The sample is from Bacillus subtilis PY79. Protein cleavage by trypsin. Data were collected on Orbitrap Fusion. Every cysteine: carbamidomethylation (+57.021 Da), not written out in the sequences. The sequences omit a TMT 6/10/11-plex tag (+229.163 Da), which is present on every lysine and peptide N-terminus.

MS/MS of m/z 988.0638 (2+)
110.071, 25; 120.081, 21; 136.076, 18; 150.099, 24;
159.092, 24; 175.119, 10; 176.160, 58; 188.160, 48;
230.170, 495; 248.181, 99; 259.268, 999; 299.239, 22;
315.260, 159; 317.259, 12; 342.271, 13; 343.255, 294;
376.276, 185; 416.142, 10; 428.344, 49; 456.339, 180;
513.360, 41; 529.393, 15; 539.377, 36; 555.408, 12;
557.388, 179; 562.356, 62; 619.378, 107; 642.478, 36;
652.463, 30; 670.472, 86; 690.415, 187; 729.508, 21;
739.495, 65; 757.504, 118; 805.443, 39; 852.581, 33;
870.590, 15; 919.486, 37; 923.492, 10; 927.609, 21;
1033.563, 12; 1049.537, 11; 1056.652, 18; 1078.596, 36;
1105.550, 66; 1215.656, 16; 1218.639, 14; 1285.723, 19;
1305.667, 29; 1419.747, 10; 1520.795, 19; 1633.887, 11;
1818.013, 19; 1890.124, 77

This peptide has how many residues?
Number of residues: 14.

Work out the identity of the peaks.
376.276 is y1 +K, 562.356 is y2 +W, 619.378 is y3 +G, 690.415 is y4 +A, 805.443 is y5 +D, 919.486 is y6 +N, 1105.550 is y8 +GE, 1218.639 is y9 +I, 1305.667 is y10 +S, 343.255 is b1 +L, 456.339 is b2 +I, 557.388 is b3 +T, 670.472 is b4 +L, 757.504 is b5 +S, 870.590 is b6 +I, 927.609 is b7 +G, 1056.652 is b8 +E, 1285.723 is b10 +ND, 539.377 is b3-H2O, 652.463 is b4-H2O, 739.495 is b5-H2O, 852.581 is b6-H2O, 315.260 is a1, 428.344 is a2, 529.393 is a3, 642.478 is a4, 729.508 is a5, 416.142 is internal GEND, 159.092 is immonium W, 230.170 is tag ion

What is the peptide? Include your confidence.
LITLSIGENDAGWK - high

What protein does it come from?
Uncharacterized acyl--CoA ligase YtcI (ytcI, C0SPB0), residues 137 to 150.